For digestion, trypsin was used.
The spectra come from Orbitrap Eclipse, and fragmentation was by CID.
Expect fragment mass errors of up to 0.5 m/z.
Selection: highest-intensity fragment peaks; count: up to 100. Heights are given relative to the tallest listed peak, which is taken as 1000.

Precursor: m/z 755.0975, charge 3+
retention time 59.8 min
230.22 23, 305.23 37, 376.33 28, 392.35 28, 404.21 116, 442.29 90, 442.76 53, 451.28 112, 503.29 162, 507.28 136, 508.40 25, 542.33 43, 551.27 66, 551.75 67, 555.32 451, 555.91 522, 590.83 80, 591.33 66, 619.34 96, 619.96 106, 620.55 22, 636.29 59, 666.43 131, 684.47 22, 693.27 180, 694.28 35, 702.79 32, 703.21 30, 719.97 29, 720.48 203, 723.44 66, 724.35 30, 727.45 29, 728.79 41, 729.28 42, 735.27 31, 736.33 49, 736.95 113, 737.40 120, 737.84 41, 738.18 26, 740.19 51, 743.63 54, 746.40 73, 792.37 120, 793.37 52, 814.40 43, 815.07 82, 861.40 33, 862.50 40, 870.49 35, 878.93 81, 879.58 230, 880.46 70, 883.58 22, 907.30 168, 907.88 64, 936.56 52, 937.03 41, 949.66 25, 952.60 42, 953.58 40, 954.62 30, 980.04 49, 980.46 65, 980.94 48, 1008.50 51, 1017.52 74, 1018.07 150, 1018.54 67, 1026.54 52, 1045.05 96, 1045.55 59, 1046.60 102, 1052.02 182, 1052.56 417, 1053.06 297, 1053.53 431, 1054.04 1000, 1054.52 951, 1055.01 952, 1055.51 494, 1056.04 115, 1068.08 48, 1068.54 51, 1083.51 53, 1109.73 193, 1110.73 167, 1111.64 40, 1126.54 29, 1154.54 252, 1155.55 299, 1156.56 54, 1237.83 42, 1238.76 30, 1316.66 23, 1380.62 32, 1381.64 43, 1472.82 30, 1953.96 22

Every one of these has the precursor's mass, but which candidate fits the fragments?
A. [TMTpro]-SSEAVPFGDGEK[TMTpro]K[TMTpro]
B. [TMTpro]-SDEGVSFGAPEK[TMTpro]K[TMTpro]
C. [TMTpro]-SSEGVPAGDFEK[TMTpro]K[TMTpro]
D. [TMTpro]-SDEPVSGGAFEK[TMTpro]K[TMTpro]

The answer is B. Ion types: b and y; matched: 10 for A, 23 for B, 10 for C and 11 for D.

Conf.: 0.99
Fragment matches: 392.35 b1, 442.29 y2 2+, 451.28 y1, 507.28 b2, 508.40 b2 isotope, 542.33 b8 2+, 555.32 y4 2+, 590.83 y5 2+, 619.34 y6 2+, 636.29 b3, 693.27 b4, 694.28 b4 isotope, 727.45 y8-H2O 2+, 736.33 y8 2+, 792.37 b5, 793.37 b5 isotope, 814.40 y10 2+, 861.40 b6-H2O, 878.93 y11 2+, 883.58 y2, 907.30 b12 2+, 936.56 y12 2+, 1008.50 b7-H2O, 1026.54 b7, 1083.51 b8, 1109.73 y4, 1110.73 y4 isotope, 1154.54 b9, 1237.83 y6, 1238.76 y6 isotope, 1380.62 b11